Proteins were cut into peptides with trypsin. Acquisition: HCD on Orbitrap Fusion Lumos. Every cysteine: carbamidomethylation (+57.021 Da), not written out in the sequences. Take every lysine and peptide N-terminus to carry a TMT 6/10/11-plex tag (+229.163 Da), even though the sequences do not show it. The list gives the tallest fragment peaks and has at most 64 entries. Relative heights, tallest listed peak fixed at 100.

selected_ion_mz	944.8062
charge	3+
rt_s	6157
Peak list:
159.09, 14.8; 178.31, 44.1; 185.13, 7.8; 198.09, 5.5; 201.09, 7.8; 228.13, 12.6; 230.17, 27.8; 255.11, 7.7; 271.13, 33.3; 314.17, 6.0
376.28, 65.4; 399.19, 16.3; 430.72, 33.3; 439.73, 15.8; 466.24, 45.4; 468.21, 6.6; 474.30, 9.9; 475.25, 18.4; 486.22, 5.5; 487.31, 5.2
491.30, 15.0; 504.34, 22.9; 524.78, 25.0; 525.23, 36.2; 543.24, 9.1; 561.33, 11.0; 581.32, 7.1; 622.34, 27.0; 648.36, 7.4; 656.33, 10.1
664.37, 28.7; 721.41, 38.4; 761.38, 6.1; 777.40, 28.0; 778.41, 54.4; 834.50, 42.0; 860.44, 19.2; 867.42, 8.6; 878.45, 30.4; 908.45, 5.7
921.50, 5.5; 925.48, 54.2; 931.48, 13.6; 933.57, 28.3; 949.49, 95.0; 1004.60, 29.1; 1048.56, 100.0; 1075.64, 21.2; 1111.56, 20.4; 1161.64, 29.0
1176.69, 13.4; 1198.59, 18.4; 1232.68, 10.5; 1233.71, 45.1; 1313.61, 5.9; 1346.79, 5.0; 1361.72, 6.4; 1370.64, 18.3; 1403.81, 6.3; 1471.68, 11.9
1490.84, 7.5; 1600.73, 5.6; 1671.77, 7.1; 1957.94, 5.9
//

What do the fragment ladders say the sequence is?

In neutral form, the 3+ precursor at m/z 944.8062 has a mass of 2831.397 Da.

y series, read from the C-terminus, beginning at water plus a proton (19.018):
y1 376.28: +357.26 = K(+229.16)
y2 504.34: +128.06 = Q
y3 664.37: +160.03 = C(+57.02)
y4 778.41: +114.04 = N
y5 925.48: +147.07 = F
y6 1111.56: +186.08 = W
y7 1198.59: +87.03 = S
y8 1313.61: +115.02 = D
y9 1370.64: +57.03 = G
y10 1471.68: +101.04 = T
y11 1600.73: +129.05 = E
y12 1671.77: +71.04 = A
Delta (MH+ - last y): 1160.63 = residues not identified by this step

b ladder, read from the N-terminal end, beginning with a proton (1.007):
b2 474.30: +473.29 = maybe F + P, or L/I + M, after taking off the terminal +229.16; order not shown
b3 561.33: +87.03 = S
b4 648.36: +87.03 = S
b5 777.40: +129.04 = E
b6 878.45: +101.05 = T
b7 949.49: +71.04 = A
b8 1048.56: +99.07 = V
b9 1161.64: +113.08 = L/I
b10 1232.68: +71.04 = A
b11 1361.72: +129.04 = E

The steps fix (473.29 Da)SSETAVLAETGDSWFNCQK, where a mass stands for residues that they leave open. L = Leu or Ile.

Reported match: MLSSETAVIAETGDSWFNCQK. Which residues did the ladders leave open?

Gap 473.29 -> (tmt)-ML (473.287)
The peptide's calculated mass is 2831.388 Da.

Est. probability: 99%
Peak labels: [(376.28, "y1"), (504.34, "y2"), (664.37, "y3"), (778.41, "y4"), (925.48, "y5"), (1111.56, "y6"), (1198.59, "y7"), (1313.61, "y8"), (1370.64, "y9"), (1471.68, "y10"), (1600.73, "y11"), (1671.77, "y12"), (474.30, "b2"), (561.33, "b3"), (648.36, "b4"), (777.40, "b5"), (878.45, "b6"), (949.49, "b7"), (1048.56, "b8"), (1161.64, "b9"), (1232.68, "b10"), (1361.72, "b11"), (487.31, "y2-NH3"), (761.38, "y4-NH3"), (908.45, "y5-NH3"), (860.44, "b6-H2O"), (931.48, "b7-H2O"), (921.50, "a7"), (185.13, "int. IA"), (201.09, "int. AE"), (314.17, "int. IAE"), (159.09, "Imm-W"), (230.17, "tag ion")]